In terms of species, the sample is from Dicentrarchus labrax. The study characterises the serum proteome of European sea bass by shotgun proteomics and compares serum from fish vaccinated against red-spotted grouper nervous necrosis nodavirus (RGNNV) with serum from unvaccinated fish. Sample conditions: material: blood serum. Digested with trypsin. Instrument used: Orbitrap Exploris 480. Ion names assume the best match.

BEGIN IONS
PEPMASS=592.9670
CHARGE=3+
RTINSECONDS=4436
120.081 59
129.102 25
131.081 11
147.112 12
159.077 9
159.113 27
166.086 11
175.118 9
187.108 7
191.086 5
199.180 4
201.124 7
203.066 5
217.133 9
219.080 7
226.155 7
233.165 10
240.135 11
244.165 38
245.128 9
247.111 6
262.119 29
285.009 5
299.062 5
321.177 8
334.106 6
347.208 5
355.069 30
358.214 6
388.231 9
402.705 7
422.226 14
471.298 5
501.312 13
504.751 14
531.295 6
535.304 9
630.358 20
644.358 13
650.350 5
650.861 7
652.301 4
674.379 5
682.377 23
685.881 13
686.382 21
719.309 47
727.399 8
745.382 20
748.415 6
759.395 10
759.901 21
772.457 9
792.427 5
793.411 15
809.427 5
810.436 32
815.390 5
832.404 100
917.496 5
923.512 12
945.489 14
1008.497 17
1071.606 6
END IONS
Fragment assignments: 832.404 b7; 120.081 imm F; 719.309 b6; 630.358 y5; 745.382 y6; 945.489 b8; 501.312 y4; 388.231 y3; 175.118 y1; 815.390 y7-17
Shortlist:
#1 NGRFEDLLSDELNVR (very strong, 99%)
Modifications: none; Theoretical neutral mass: 1775.8802 Da; Precursor error: -0.6 ppm; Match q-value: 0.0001; Neutral mass: 1775.879 Da
Probable second peptide in the scan: GGFIQFITSSK/2 at m/z 592.82, with 147.112 y1; 262.119 b3; 321.177 y3; 422.226 y4; 682.377 y6; 810.436 y7